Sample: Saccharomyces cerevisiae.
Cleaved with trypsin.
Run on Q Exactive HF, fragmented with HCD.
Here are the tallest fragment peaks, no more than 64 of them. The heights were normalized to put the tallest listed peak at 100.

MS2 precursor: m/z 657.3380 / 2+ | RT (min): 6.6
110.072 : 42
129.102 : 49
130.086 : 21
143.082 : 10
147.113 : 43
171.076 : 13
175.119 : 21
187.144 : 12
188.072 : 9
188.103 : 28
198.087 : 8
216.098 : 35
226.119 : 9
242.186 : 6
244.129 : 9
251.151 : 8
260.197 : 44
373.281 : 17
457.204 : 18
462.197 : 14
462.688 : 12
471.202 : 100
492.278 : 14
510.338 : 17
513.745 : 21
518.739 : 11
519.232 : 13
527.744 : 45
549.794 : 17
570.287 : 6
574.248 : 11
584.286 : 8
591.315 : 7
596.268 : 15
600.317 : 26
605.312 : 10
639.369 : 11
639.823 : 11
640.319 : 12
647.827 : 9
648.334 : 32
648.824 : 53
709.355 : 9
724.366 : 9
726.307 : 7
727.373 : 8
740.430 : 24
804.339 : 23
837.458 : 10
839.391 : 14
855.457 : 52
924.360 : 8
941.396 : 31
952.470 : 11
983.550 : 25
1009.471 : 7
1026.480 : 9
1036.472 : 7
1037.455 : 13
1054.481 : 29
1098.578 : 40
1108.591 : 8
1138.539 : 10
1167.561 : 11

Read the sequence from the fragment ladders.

A precursor at m/z 657.3380 with charge 2+ means a neutral mass of 1312.661 Da.

In the y series, reading runs from the C-terminus and begins at water plus a proton (19.018):
y1 147.113: +128.095 = K
y2 260.197: +113.084 = L/I
y3 373.281: +113.084 = L/I
y4 510.338: +137.057 = H
y6 740.430: +230.092 = a gap that could be E + T, or M + V
y7 855.457: +115.027 = D
y8 983.550: +128.093 = K
y9 1098.578: +115.028 = D
MH+ minus the last y ion: 215.09 = a gap that could be N + T, or Q + S

b ions read from the N-terminal end; the starting point is a proton (1.007):
b2 216.098: +215.091 = a gap that could be N + T, or Q + S
b? 574.248: +358.150 = an unread stretch
b? 804.339: +230.091 = a gap that could be E + T, or M + V
b? 941.396: +137.057 = H
b? 1054.481: +113.085 = L/I
b? 1167.561: +113.080 = L/I
Taking water and the last b ion from MH+ leaves 128.10 = K

Reading, N- to C-terminus: [215.091 Da]DKD[230.091 Da]HLLK (unresolved stretches are given as masses). Mass does not tell L from I, so L stands for either.

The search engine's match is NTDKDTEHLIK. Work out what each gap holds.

215.091 Da is NT, whose residues add up to 215.091.
230.091 Da is TE, whose residues add up to 230.090.
The whole peptide comes to 1312.662 Da, against 1312.661 measured.

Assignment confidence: 99%
Fragment assignments:
147.113  y1
260.197  y2
373.281  y3
510.338  y4
740.430  y6
855.457  y7
983.550  y8
492.278  y8(2+)
1098.578  y9
549.794  y9(2+)
600.317  y10(2+)
216.098  b2
574.248  b5
804.339  b7
941.396  b8
471.202  b8(2+)
1054.481  b9
527.744  b9(2+)
1167.561  b10
584.286  b10(2+)
129.102  y1-H2O
130.086  y1-NH3
242.186  y2-H2O
591.315  y10-H2O(2+)
198.087  b2-H2O
462.197  b8-H2O(2+)
462.688  b8-NH3(2+)
1036.472  b9-H2O
1037.455  b9-NH3
518.739  b9-H2O(2+)
519.232  b9-NH3(2+)
188.103  a2
1026.480  a9
648.334  p-H2O(2+)
648.824  p-NH3(2+)
244.129  internal DK
251.151  internal HL
110.072  imm H